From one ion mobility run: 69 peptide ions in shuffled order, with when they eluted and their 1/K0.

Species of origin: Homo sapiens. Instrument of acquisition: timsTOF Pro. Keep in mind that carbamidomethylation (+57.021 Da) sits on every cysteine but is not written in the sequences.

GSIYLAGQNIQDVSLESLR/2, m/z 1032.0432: 78.6 min, 1/K0 1.195
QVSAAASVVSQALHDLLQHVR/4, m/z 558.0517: 99.4 min, 1/K0 0.847
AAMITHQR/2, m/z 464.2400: 1.5 min, 1/K0 0.810
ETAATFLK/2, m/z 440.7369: 36.5 min, 1/K0 0.790
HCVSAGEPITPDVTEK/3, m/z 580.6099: 36.2 min, 1/K0 0.822
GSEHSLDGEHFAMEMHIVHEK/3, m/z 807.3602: 44.7 min, 1/K0 1.027
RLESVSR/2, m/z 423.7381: 1.2 min, 1/K0 0.785
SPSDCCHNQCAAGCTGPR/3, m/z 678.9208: 17.4 min, 1/K0 0.832
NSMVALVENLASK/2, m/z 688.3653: 77.2 min, 1/K0 0.987
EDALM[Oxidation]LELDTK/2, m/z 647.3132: 57.3 min, 1/K0 0.941
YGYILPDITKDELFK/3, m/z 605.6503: 82.0 min, 1/K0 0.819
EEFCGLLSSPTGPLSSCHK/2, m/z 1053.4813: 63.2 min, 1/K0 1.184
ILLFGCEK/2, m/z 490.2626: 55.9 min, 1/K0 0.834
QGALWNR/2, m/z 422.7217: 30.5 min, 1/K0 0.775
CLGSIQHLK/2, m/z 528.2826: 26.0 min, 1/K0 0.882
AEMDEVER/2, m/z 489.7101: 22.9 min, 1/K0 0.830
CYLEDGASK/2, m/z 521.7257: 24.5 min, 1/K0 0.842
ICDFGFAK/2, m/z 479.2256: 47.1 min, 1/K0 0.842
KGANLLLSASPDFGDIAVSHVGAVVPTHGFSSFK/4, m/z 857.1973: 84.5 min, 1/K0 1.105
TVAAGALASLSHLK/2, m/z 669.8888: 55.6 min, 1/K0 1.047
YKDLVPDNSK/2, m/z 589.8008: 24.5 min, 1/K0 0.889
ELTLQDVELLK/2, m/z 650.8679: 76.5 min, 1/K0 0.978
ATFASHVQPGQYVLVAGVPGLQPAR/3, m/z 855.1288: 74.2 min, 1/K0 1.136
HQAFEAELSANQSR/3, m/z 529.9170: 32.7 min, 1/K0 0.848
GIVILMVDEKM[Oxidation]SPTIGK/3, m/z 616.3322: 96.8 min, 1/K0 0.797
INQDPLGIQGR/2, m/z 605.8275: 42.5 min, 1/K0 0.900
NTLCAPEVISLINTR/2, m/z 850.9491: 78.9 min, 1/K0 1.097
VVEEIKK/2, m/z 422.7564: 9.6 min, 1/K0 0.778
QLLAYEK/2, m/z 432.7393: 32.7 min, 1/K0 0.805
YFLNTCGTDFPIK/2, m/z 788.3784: 71.2 min, 1/K0 1.058
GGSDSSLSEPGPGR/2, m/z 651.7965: 24.6 min, 1/K0 0.908
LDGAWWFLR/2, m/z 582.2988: 89.2 min, 1/K0 0.894
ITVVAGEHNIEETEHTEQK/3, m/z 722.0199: 33.8 min, 1/K0 0.956
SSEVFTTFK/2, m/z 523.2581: 44.6 min, 1/K0 0.842
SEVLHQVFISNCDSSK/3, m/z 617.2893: 44.3 min, 1/K0 0.827
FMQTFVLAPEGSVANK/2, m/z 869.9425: 69.1 min, 1/K0 1.107
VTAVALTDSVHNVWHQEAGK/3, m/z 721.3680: 55.2 min, 1/K0 0.993
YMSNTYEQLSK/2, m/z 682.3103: 36.7 min, 1/K0 0.985
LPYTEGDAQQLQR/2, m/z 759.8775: 40.8 min, 1/K0 1.004
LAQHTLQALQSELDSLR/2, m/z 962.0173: 74.1 min, 1/K0 1.172
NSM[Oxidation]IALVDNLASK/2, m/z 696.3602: 55.8 min, 1/K0 1.008
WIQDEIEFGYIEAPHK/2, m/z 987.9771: 74.0 min, 1/K0 1.222
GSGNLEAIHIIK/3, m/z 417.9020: 44.8 min, 1/K0 0.782
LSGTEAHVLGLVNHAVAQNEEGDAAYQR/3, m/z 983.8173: 61.2 min, 1/K0 1.067
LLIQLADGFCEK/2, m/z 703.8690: 74.1 min, 1/K0 0.997
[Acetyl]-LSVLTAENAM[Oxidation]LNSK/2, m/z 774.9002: 65.3 min, 1/K0 1.042
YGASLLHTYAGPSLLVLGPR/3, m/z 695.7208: 80.6 min, 1/K0 1.029
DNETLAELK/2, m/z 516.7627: 39.8 min, 1/K0 0.857
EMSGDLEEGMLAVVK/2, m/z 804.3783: 75.4 min, 1/K0 1.032
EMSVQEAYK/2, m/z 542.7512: 31.0 min, 1/K0 0.874
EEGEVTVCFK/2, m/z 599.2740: 42.3 min, 1/K0 0.893
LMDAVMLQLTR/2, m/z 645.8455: 74.8 min, 1/K0 0.950
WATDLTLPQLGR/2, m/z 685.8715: 75.4 min, 1/K0 0.964
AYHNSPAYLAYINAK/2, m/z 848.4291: 48.8 min, 1/K0 1.096
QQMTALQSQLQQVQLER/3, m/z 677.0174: 64.1 min, 1/K0 0.950
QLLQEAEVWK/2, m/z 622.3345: 58.8 min, 1/K0 0.952
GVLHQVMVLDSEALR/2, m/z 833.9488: 67.2 min, 1/K0 1.105
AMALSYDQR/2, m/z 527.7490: 34.7 min, 1/K0 0.872
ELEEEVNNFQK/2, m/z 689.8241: 41.5 min, 1/K0 0.978
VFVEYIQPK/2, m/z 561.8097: 52.4 min, 1/K0 0.892
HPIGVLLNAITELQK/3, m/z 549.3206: 86.8 min, 1/K0 0.847
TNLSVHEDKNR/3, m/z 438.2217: 4.6 min, 1/K0 0.761
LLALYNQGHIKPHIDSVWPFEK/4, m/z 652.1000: 71.4 min, 1/K0 0.943
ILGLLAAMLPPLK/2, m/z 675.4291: 104.7 min, 1/K0 0.951
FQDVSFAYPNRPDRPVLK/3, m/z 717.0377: 52.3 min, 1/K0 0.922
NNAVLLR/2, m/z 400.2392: 27.9 min, 1/K0 0.770
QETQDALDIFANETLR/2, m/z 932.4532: 80.1 min, 1/K0 1.107
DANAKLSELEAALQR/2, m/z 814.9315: 63.9 min, 1/K0 1.083
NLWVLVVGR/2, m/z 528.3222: 78.5 min, 1/K0 0.851